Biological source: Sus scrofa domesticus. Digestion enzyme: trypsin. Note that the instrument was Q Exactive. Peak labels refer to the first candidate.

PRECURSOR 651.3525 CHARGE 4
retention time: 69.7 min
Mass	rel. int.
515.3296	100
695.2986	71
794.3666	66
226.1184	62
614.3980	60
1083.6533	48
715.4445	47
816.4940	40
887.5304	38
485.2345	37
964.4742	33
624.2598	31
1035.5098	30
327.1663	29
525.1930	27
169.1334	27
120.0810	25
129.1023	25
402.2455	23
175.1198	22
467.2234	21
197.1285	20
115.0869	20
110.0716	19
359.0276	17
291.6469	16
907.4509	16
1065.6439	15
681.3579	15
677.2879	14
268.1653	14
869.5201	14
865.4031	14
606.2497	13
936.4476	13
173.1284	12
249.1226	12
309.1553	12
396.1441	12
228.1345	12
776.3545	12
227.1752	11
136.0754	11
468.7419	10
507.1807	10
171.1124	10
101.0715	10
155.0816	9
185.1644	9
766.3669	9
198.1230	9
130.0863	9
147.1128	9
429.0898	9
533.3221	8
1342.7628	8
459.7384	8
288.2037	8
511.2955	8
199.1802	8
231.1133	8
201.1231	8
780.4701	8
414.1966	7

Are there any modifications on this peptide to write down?
Negative.

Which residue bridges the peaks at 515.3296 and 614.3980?
Gap 99.0684: valine (V), residue mass 99.0684.

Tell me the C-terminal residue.
That is arginine (R).

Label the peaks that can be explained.
* 515.3296 = y4
* 695.2986 = b6
* 794.3666 = b7
* 226.1184 = internal-PQ
* 614.3980 = y5
* 1083.6533 = y10
* 715.4445 = y6
* 816.4940 = y7
* 887.5304 = y8
* 485.2345 = internal-PQTSA
* 964.4742 = b9
* 624.2598 = b5
* 1035.5098 = b10
* 327.1663 = internal-PQT
* 525.1930 = b4
* 169.1334 = internal-PV-CO
* 402.2455 = y3
* 175.1198 = y1
* 197.1285 = internal-PV
* 110.0716 = immonium H
* 907.4509 = b8
* 1065.6439 = y10-H2O
* 677.2879 = b6-H2O
* 268.1653 = internal-APV
* 869.5201 = y8-H2O
* 606.2497 = b5-H2O
* 173.1284 = internal-TV-CO
* 309.1553 = internal-PQT-H2O
* 228.1345 = internal-IN
* 776.3545 = b7-H2O
* 507.1807 = b4-H2O
* 171.1124 = internal-VA
* 101.0715 = immonium Q
* 766.3669 = a7
* 198.1230 = internal-PQ-CO
* 533.3221 = y10-H2O++
* 1342.7628 = y13
* 288.2037 = y2
* 201.1231 = internal-TV
* 414.1966 = internal-PQTS

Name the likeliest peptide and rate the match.
EEHEVAVLGAPQTSAPVATTVINIR, 99%

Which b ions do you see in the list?
b4, b5, b6, b7, b8, b9 and b10.

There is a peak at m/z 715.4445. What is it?
Assignment for m/z 715.4445: y6, i.e. the last 6 residues (TVINIR), charge 1+.

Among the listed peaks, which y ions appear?
y1, y2, y3, y4, y5, y6, y7, y8, y10 and y13.

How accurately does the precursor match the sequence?
Calculation gives m/z 651.3513, hence an error of +1.8 ppm.